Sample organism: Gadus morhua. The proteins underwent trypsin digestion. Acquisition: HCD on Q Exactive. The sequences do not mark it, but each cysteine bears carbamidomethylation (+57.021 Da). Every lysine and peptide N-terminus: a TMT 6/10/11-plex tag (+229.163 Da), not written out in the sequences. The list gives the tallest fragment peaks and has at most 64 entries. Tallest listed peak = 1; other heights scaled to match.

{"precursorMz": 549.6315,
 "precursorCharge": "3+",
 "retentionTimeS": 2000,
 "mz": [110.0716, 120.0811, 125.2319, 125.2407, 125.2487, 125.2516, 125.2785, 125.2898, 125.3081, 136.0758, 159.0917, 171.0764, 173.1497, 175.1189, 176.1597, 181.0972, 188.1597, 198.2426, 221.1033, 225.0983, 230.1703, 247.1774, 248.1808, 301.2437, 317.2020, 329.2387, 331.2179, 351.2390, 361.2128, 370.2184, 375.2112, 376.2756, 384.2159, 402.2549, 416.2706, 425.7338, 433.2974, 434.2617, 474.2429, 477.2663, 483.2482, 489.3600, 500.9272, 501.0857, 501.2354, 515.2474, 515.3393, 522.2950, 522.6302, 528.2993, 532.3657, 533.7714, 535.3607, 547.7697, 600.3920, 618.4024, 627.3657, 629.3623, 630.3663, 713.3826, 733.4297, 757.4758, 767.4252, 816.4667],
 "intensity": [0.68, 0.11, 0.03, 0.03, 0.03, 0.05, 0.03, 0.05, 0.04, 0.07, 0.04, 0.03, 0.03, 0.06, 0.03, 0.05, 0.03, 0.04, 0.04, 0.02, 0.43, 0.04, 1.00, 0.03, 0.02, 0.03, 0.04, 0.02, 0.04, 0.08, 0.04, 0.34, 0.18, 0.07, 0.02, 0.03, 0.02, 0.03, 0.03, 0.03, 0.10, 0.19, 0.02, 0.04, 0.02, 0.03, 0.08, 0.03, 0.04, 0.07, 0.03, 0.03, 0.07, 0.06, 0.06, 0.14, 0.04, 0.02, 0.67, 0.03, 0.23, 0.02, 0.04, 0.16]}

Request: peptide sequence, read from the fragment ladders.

The precursor at m/z 549.6315 with charge 3+ has a neutral mass of 1645.873 Da.

Starting from water plus a proton (19.018), the y series reads from the C-terminus:
y1 376.2756: +357.2578 = K(+229.16)
y2 489.3600: +113.0844 = L/I
y3 618.4024: +129.0424 = E
y4 733.4297: +115.0273 = D
Last y -> MH+ (whole peptide): 913.45 = unidentified residues

Reading from the N-terminal end, the b series starts at a proton (1.007):
b1 331.2179: +330.2106 = T with the terminal +229.16
b2 402.2549: +71.0370 = A
b3 515.3393: +113.0844 = L/I
b4 630.3663: +115.0270 = D
b5 767.4252: +137.0589 = H

From b 767.4252, y 733.4297 and the neutral mass: 147.03 = M(+15.99)

The peptide matched here is TALDHM[Oxidation]DEIK; its mass is calculated as 1645.875 Da. Telling L from I takes more than these masses.

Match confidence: 99%
Fragment assignments: [(110.0716, "imm H"), (630.3663, "b4"), (230.1703, "cleaved tag"), (376.2756, "y1"), (733.4297, "y4"), (489.3600, "y2"), (384.2159, "b5++"), (816.4667, "y5-CH4SO"), (618.4024, "y3"), (515.3393, "b3"), (528.2993, "p-CH4SO+++"), (402.2549, "b2"), (600.3920, "y3-H2O"), (331.2179, "b1"), (375.2112, "b5-H2O++"), (767.4252, "b5"), (515.2474, "b7++")]